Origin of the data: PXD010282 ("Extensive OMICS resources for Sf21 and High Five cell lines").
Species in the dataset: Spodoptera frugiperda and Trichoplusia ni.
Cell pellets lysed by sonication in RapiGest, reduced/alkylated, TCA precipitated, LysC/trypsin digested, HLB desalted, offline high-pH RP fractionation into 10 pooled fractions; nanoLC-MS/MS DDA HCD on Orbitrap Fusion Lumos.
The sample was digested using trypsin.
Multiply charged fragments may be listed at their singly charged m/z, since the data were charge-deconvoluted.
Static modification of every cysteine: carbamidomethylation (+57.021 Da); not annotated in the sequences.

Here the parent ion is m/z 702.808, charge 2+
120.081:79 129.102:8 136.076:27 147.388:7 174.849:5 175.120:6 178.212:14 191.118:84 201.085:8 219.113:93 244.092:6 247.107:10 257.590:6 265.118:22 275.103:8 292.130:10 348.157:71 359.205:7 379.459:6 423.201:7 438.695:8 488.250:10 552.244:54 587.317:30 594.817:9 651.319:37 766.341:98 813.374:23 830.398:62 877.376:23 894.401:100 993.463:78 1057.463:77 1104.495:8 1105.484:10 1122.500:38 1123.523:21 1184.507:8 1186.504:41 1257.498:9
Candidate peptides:
#1 FAEYQDVEM[Oxidation]TR (confident, 99%)
Modified residues: oxidation on M9
Formula: C60H89N15O22S
Calculated mass: 1403.6027 Da
Explained intensity: 86%
Backbone bonds with an ion: 8 of 10
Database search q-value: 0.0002
Taxon: Trichoplusia ni
Measured neutral mass: 1403.601 Da
Residues whose order the peaks leave open: F1-A2, M9-T10
Peak identities:
- 894.401: y7
- 766.341: y6
- 219.113: b2
- 191.118: a2
- 120.081: imm. F
- 993.463: y8-64
- 1057.463: y8
- 348.157: b3
- 830.398: y7-64
- 552.244: y4
- 1186.504: y9
- 1122.500: y9-64
- 651.319: y5
- 587.317: y5-64
- 136.076: imm. Y
- 877.376: y7-17
- 488.250: y4-64
- 292.130: int. YQ
- 201.085: int. AE
- 438.695: y7-18^2
- 423.201: y3
- 359.205: y3-64
- 244.092: int. QD
- 175.120: y1